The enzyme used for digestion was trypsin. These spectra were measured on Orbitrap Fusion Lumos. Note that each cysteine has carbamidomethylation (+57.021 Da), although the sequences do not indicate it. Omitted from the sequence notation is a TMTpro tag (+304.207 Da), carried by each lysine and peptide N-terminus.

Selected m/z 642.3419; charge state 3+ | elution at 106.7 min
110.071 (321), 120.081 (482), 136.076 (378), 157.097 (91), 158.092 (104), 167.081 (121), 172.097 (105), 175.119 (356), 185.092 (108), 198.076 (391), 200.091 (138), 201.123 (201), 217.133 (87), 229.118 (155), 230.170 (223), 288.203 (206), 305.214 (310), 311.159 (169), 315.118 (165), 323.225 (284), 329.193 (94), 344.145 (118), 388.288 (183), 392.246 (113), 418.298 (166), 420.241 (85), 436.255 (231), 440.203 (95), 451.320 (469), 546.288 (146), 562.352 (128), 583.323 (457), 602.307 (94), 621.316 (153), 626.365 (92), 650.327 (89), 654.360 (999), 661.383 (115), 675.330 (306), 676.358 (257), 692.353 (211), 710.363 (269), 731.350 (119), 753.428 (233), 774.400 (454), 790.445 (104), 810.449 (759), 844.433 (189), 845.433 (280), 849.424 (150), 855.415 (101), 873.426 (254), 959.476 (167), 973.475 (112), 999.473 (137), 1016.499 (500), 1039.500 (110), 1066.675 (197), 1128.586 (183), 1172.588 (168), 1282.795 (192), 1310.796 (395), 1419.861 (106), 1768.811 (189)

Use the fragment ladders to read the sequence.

The precursor at m/z 642.3419 with charge 3+ has a neutral mass of 1924.004 Da.

y fragments, read from the C-terminus, starting with one water and one proton (19.018):
y1 175.119: +156.101 = R
y2 288.203: +113.084 = L/I
y4 546.288: +258.085 = a gap consistent with E + E
y5 675.330: +129.042 = E
y6 774.400: +99.070 = V
y7 845.433: +71.033 = A
y8 959.476: +114.043 = N
y9 1016.499: +57.023 = G
y ion 1172.588: +156.089 = a gap, perhaps R, or G + V
Gap between the last y ion and the whole peptide (MH+): 752.42 = an unassigned stretch

b ladder, starting at 1.007 for a proton, read from the N-terminus:
b1 436.255: +435.248 = M with the terminal +304.21
b2 583.323: +147.068 = F
b3 654.360: +71.037 = A
b4 753.428: +99.068 = V
b5 810.449: +57.021 = G

From b 810.449, y 1016.499 and the neutral mass: 99.07 = V

Together the steps give MFAVGVGNAVE[258.085]LR, with each open stretch written as its mass. Each L may be isoleucine.

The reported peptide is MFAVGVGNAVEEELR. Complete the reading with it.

258.085: EE, 258.085 by calculation
The peptide's calculated mass is 1924.005 Da.

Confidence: 99%
Peak identities:
y1 +R: 175.12
y2 +L: 288.20
y4 +EE: 546.29
y5 +E: 675.33
y6 +V: 774.40
y7 +A: 845.43
y8 +N: 959.48
y9 +G: 1016.50
y11 +GV: 1172.59
b1 +M: 436.26
b2 +F: 583.32
b3 +A: 654.36
b4 +V: 753.43
b5 +G: 810.45
y1-NH3: 158.09
y9-NH3: 999.47
a3: 626.37
VG internal: 157.10
VE-CO internal: 201.12
VE internal: 229.12
imm F: 120.08
intact tag: 305.21